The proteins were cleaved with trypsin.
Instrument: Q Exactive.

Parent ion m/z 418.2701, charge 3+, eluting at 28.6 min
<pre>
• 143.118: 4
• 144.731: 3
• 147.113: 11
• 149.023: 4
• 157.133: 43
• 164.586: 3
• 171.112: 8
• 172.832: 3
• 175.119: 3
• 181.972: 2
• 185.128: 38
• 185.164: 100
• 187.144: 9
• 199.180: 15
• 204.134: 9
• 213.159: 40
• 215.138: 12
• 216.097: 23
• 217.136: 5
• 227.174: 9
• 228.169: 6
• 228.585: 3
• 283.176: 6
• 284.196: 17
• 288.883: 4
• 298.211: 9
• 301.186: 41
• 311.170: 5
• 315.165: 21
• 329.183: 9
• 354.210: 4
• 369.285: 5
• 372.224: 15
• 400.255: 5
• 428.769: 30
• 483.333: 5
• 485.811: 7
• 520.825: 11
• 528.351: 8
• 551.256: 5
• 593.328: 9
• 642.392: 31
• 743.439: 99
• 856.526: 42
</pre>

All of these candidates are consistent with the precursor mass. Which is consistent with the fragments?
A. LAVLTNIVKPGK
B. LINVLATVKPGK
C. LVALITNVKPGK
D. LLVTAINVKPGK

The answer is C.

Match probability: 0.98
Ions assigned:
internal VA-CO 143.118
y1 147.113
internal AL-CO 157.133
internal VA 171.112
internal AL 185.128
a2 185.164
internal IT-CO 187.144
internal LI-CO 199.180
y2 204.134
b2 213.159
internal IT 215.138
internal TN 216.097
internal LI 227.174
internal VK 228.169
y3-H2O 283.176
b3 284.196
internal ALI 298.211
y3 301.186
internal ITN-H2O 311.170
internal TNV 315.165
internal ITN 329.183
y7^2+ 372.224
y8^2+ 428.769
y10^2+ 520.825
y5 528.351
y6 642.392
y7 743.439
y8 856.526